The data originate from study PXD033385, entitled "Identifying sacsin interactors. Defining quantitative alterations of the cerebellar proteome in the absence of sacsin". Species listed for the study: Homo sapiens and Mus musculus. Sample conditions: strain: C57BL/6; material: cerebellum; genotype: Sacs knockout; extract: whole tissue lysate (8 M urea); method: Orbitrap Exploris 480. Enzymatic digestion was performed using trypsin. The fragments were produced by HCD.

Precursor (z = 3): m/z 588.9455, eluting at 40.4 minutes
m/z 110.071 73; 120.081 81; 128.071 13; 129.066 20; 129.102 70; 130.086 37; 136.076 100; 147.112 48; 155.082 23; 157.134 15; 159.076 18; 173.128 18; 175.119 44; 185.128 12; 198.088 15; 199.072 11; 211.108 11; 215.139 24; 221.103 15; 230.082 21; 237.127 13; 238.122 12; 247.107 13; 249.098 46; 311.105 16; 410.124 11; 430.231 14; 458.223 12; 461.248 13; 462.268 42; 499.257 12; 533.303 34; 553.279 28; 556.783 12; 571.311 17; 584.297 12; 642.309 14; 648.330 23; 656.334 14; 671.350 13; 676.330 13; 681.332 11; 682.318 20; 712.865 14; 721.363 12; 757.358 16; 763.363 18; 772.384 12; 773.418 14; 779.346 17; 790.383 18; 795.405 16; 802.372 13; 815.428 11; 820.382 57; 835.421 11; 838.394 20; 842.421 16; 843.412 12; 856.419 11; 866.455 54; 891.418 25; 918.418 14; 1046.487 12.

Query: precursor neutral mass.
1763.815 Da, from (m/z − 1.00728) × 3.

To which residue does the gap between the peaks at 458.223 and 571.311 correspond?
The interval measures 113.088 and matches leucine or isoleucine (L/I), residue mass 113.084.

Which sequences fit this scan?
AGSELLESSAGDDASSLR
Match confidence: secure
Lower-ranked matches: none in contention

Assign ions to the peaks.
- b2, 129.066
- y1, 175.119
- b3-H2O, 198.088
- a5, 430.231
- b5, 458.223
- y4, 462.268
- y5, 533.303
- b6, 571.311
- y6, 648.330
- y7, 763.363
- y8-H2O, 802.372
- y8, 820.382
- y17-H2O++, 838.394
- b9-H2O, 856.419
- y9, 891.418

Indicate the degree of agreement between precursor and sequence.
Referenced to the computed m/z of 588.9464, the error is -1.5 ppm.

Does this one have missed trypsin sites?
None were missed.

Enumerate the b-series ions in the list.
b2, b5 and b6.

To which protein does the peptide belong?
Microtubule-actin cross-linking factor 1, isoforms 6/7 (Macf1, Q69ZZ9, Mus musculus), residues 2205 to 2222.